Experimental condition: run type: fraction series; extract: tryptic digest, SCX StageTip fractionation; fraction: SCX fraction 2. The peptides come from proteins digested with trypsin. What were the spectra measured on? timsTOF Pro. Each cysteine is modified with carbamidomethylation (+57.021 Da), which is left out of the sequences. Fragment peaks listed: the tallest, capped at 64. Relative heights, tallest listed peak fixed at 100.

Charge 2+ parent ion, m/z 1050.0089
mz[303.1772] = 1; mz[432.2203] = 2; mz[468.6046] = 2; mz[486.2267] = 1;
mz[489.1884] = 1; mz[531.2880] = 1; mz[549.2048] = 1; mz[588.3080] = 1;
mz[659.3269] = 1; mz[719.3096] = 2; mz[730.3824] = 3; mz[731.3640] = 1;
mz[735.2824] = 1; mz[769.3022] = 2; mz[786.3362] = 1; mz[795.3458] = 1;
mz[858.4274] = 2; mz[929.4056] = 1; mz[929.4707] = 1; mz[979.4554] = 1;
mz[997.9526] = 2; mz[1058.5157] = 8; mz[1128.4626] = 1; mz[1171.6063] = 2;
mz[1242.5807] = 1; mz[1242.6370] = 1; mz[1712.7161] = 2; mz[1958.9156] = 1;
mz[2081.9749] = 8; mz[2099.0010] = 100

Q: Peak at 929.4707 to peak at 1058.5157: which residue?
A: A gap of 129.0450 fits glutamate (E), residue mass 129.0426.

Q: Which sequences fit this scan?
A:
1. AATAGNGNEAAIEAQAAGVEQR, probability 99%

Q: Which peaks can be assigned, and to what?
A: 303.1772 y2, 432.2203 y3, 531.2880 y4, 588.3080 y5, 730.3824 y7, 858.4274 y8, 929.4707 y9, 1058.5157 y10, 1171.6063 y11, 1242.6370 y12, 486.2267 b6, 786.3362 b9, 769.3022 b9-NH3, 2099.0010 precursor

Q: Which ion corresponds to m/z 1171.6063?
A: Peak at m/z 1171.6063, assigned y11: the last 11 residues (IEAQAAGVEQR), charge 1+.

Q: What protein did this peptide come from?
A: Fumarate reductase flavoprotein subunit (frdA, P00363), residues 415 to 436.

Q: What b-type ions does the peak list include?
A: b6 and b9.